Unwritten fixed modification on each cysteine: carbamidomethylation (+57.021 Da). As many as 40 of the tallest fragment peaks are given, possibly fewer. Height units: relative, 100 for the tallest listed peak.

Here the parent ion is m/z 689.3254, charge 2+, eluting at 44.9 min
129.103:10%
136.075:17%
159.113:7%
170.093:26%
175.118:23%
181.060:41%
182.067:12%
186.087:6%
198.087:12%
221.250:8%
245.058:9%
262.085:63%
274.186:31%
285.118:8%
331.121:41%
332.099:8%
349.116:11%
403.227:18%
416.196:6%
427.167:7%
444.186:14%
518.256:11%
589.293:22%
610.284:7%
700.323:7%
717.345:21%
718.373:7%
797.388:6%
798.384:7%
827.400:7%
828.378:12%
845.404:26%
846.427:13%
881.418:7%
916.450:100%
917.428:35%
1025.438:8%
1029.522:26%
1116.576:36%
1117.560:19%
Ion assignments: 175.118 -> y1+ +R; 274.186 -> y2+ +V; 403.227 -> y3+ +E; 518.256 -> y4+ +D; 589.293 -> y5+ +A; 717.345 -> y6+ +Q; 845.404 -> y7+ +Q; 916.450 -> y8+ +A; 1029.522 -> y9+ +I; 1116.576 -> y10+ +S; 262.085 -> b2+ +NM[Oxidation]; 349.116 -> b3+ +S; 700.323 -> y6-NH3+; 827.400 -> y7-H2O+; 828.378 -> y7-NH3+; 198.087 -> b2-CH4SO+; 245.058 -> b2-NH3+; 285.118 -> b3-CH4SO+; 444.186 -> b4-H2O+
Peptide call: NM[Oxidation]SIAQQADEVR
Conf.: confident, 99%
Modified residues: oxidation on M2; Chemical formula: C54H92N18O22S; Calculated mass: 1376.6354 Da; Error: +0.6 ppm; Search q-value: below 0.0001; From protein: Inosine-5'-monophosphate dehydrogenase (guaB, A0A0H2ZNT2); Residues: 77-88; Organism: Streptococcus pneumoniae; Order taken from the database: N1-M2

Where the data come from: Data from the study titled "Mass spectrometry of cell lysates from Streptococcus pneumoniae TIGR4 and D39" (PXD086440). Species listed for the study: Streptococcus pneumoniae TIGR4 and Streptococcus pneumoniae D39. Protease for the digest: trypsin. Measured on Q Exactive HF.